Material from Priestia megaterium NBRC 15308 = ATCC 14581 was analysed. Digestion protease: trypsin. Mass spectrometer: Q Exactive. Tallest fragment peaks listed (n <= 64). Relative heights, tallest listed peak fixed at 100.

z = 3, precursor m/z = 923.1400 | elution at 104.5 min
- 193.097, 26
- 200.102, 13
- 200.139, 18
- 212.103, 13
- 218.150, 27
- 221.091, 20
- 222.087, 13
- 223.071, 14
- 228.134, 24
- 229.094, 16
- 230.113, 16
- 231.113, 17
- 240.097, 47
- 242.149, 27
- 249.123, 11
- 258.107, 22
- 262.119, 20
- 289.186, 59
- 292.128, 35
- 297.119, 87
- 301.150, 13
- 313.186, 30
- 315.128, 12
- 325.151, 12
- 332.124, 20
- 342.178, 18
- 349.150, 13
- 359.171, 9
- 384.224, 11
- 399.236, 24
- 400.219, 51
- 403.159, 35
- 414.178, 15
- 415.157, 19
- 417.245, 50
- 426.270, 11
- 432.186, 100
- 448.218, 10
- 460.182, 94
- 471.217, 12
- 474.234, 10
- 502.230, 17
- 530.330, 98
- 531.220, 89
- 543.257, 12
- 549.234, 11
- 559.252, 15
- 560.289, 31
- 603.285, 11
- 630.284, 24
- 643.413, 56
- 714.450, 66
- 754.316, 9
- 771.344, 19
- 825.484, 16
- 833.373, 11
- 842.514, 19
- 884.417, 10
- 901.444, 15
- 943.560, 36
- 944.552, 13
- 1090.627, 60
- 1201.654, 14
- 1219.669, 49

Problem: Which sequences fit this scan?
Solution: {"EQGYAVGQFNLNNLEFTQAILQAAK": "confident"}

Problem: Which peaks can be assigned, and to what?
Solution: y2 = 218.150, y3 = 289.186, y4 = 417.245, y5 = 530.330, y6 = 643.413, y7 = 714.450, y8 = 842.514, y9 = 943.560, y10 = 1090.627, y11 = 1219.669, b2 = 258.107, b3 = 315.128, b5 = 549.234, b8 = 833.373, y2-18 = 200.139, y4-18 = 399.236, y4-17 = 400.219, y8-17 = 825.484, y11-18 = 1201.654, b2-18 = 240.097, b3-18 = 297.119, b4-18 = 460.182, b5-18 = 531.220, b6-18 = 630.284, a2 = 230.113, int GY-28 = 193.097, int QA = 200.102, int GY = 221.091, int NL = 228.134, int NN = 229.094, int FT-18 = 231.113, int LQ = 242.149, int FT = 249.123, int FN = 262.119, int GYA = 292.128, int TQA = 301.150, int QAI = 313.186, int NLN = 342.178, int QGY = 349.150, int LQAA = 384.224, int QAIL = 426.270, int FTQA = 448.218, int NNLE = 471.217

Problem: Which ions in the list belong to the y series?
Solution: y2, y3, y4, y5, y6, y7, y8, y9, y10 and y11.